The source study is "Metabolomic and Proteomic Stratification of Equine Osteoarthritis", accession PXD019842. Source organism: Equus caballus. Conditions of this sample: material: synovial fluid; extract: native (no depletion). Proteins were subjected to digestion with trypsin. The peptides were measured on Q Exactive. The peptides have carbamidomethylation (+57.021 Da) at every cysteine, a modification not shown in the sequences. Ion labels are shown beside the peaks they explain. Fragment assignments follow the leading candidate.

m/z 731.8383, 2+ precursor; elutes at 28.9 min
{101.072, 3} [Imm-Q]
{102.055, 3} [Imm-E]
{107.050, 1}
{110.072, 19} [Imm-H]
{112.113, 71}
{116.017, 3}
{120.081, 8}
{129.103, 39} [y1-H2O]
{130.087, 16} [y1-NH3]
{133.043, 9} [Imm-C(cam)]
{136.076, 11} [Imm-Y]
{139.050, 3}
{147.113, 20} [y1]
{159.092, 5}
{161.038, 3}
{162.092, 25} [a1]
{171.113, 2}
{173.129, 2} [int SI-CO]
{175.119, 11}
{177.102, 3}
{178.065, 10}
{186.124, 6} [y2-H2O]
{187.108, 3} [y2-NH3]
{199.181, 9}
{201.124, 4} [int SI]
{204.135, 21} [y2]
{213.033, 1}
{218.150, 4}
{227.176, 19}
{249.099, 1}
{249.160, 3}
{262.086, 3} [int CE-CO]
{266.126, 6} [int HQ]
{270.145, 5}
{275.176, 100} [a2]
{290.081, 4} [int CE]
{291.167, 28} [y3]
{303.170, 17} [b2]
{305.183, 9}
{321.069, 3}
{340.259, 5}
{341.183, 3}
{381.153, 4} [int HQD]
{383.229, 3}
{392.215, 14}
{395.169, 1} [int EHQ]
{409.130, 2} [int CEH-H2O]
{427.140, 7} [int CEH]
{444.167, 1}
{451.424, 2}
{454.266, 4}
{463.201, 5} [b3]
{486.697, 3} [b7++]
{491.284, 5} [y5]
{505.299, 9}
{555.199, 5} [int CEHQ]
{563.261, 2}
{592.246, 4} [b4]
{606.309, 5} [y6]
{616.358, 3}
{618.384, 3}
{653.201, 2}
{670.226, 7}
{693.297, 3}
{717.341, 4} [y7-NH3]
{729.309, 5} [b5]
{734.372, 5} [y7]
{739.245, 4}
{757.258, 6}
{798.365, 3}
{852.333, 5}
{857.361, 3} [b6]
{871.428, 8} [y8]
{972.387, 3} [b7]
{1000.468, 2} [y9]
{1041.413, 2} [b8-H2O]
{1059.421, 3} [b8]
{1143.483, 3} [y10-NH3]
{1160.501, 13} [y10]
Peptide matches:
#1 [Delta:H(2)C(2)]-YICEHQDSISGK	probable
Mods: an acetaldehyde adduct on the N-terminus | Calculated mass: 1461.6558 Da | Cleavages seen: 10 of 11 | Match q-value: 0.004 | Stretches of unproven order: Y1-I2